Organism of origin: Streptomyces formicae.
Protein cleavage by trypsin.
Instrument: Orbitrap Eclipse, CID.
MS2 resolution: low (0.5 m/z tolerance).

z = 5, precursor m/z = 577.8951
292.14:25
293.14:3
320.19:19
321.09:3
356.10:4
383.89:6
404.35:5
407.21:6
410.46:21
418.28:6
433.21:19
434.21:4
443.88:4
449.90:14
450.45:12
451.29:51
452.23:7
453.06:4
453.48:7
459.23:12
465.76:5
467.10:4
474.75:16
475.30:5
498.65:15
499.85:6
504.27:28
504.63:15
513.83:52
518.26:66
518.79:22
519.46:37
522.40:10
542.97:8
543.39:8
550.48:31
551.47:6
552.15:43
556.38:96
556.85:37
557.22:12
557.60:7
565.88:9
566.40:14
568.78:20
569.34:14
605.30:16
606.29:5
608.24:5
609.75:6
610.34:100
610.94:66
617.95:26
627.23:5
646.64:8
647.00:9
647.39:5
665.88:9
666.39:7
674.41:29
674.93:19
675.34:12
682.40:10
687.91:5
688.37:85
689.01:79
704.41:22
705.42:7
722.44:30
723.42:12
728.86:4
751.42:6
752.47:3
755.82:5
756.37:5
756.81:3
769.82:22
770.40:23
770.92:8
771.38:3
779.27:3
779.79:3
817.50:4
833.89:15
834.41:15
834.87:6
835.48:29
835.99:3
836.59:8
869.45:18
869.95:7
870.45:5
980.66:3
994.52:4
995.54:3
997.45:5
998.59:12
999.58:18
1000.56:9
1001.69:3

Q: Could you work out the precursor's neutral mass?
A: In daltons, 2884.439, from (m/z − 1.00728) × 5.

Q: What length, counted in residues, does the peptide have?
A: Peptide length = 19 residues.

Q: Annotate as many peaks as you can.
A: 451.29 = y1+ +K[TMTpro]; 522.40 = y2+ +A; 682.40 = y3+ +C[Carbamidomethyl]; 410.46 = y4++ +H; 474.75 = y5++ +E; 518.26 = y6++ +S; 610.34 = y8++ +AI; 674.41 = y9++ +Q; 688.37 = b9++; 769.82 = b10++ +Y; 513.83 = b10+++; 834.41 = b11++ +Q; 556.38 = b11+++; 869.45 = b12++ +A; 504.27 = y2-H2O+ or y10+++; 452.23 = y1+ isotope

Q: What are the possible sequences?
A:
1. [TMTpro]-HRVEFGESEYQAISEHC[Carbamidomethyl]AK[TMTpro], 98%